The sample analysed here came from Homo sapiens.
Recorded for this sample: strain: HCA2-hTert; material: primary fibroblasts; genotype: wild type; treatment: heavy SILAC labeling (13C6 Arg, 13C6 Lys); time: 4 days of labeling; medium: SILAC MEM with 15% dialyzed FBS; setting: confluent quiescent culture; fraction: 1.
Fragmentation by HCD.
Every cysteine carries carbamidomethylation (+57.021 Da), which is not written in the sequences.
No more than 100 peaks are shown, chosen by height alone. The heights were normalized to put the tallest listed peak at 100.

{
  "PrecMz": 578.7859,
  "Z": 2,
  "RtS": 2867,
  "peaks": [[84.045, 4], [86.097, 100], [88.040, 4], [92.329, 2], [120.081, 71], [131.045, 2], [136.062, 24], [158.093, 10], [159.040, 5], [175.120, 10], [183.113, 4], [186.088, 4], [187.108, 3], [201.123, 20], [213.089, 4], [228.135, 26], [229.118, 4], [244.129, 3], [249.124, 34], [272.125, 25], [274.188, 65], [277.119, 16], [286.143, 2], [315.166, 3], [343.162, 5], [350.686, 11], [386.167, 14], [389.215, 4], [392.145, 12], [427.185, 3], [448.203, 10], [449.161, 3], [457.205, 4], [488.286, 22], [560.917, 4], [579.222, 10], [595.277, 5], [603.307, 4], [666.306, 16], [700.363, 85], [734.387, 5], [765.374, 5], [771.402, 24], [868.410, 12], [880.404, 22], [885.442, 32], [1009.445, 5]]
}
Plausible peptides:
* (+43.01)-DINAPDVDVR | 99%
PTMs: carbamylation on the N-terminus
Chemical formula: C47H77N15O19
Explained intensity: 62%
Protein match: Neuroblast differentiation-associated protein AHNAK (AHNAK, Q09666)
Location: 3915-3924
Assigned peaks: 86.10 is L/I immonium, 700.36 is y6, 274.19 is y2, 885.44 is y8, 228.14 is internal IN, 272.13 is b2, 771.40 is y7, 488.29 is y4, 386.17 is b3, 868.41 is y8-NH3, 350.69 is y6++, 158.09 is y1-NH3, 175.12 is y1, 159.04 is b1, 603.31 is y5, 213.09 is internal PD, 186.09 is internal NA, 457.21 is b4, 389.22 is y3, 88.04 is D immonium, 427.19 is internal PDVD, 244.13 is a2, 131.05 is a1